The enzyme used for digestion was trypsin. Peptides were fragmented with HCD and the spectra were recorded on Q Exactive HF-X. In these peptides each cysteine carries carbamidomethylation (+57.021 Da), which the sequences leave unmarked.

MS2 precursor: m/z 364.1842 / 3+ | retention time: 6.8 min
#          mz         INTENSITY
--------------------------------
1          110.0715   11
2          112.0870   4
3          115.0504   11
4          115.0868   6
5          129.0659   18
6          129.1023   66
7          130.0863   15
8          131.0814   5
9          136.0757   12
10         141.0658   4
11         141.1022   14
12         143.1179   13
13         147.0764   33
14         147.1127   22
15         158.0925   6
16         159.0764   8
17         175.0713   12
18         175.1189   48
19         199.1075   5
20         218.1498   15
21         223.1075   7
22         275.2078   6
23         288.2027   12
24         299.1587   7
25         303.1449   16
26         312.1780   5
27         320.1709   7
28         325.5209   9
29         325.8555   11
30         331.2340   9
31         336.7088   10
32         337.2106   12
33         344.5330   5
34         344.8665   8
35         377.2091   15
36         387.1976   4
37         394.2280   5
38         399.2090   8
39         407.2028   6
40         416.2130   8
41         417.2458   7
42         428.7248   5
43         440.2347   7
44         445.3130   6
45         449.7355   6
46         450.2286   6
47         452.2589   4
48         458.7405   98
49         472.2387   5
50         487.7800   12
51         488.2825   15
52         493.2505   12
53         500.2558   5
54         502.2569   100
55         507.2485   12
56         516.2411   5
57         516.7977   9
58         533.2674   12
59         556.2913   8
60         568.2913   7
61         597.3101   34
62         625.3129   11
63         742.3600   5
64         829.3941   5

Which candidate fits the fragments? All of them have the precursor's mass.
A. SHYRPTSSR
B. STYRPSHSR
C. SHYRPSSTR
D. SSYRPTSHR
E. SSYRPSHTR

Result: D, SSYRPTSHR. Matched b and y ions by option: 5 for A, 4 for B, 3 for C, 10 for D and 8 for E.

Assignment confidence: 99%
Peak identities: [(110.0715, "H immonium"), (112.0870, "R-NH3 immonium"), (136.0757, "Y immonium"), (147.0764, "a2"), (158.0925, "y1-NH3"), (175.0713, "b2"), (175.1189, "y1"), (199.1075, "int(PT)"), (299.1587, "y5²⁺"), (312.1780, "y2"), (320.1709, "int(YR)"), (377.2091, "y6²⁺"), (399.2090, "y3"), (407.2028, "int(SYR)"), (449.7355, "y7-H2O²⁺"), (450.2286, "y7-NH3²⁺"), (458.7405, "y7²⁺"), (493.2505, "y8-H2O²⁺"), (500.2558, "y4"), (502.2569, "y8²⁺"), (597.3101, "y5")]